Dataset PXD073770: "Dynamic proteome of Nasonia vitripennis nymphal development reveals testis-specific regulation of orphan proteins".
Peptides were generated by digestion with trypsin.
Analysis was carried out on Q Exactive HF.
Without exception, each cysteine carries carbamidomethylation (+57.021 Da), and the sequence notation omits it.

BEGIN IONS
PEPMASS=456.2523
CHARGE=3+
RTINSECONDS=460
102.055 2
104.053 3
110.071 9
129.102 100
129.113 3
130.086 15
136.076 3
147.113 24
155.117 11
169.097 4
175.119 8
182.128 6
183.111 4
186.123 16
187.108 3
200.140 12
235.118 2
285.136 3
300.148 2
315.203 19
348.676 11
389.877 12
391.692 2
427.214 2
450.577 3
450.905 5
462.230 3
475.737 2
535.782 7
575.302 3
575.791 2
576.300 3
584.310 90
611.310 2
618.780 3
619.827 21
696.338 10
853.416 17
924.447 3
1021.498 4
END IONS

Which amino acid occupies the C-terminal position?
Lysine (K)

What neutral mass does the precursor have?
The calculation (m/z − 1.00728) × 3 returns 1365.735 Da.

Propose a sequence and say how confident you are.
  KAPSERPNTAPAK [99%]

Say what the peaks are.
147.113 [y1], 315.203 [y3], 535.782 [y10 2+], 584.310 [y11 2+], 389.877 [y11 3+], 619.827 [y12 2+], 200.140 [b2], 575.302 [b11 2+], 129.102 [y1-H2O], 130.086 [y1-NH3], 575.791 [y11-NH3 2+], 611.310 [y12-NH3 2+], 182.128 [b2-H2O], 183.111 [b2-NH3], 450.577 [precursor-NH3 3+], 169.097 [internal-AP], 102.055 [E immonium], 129.113 [R immonium]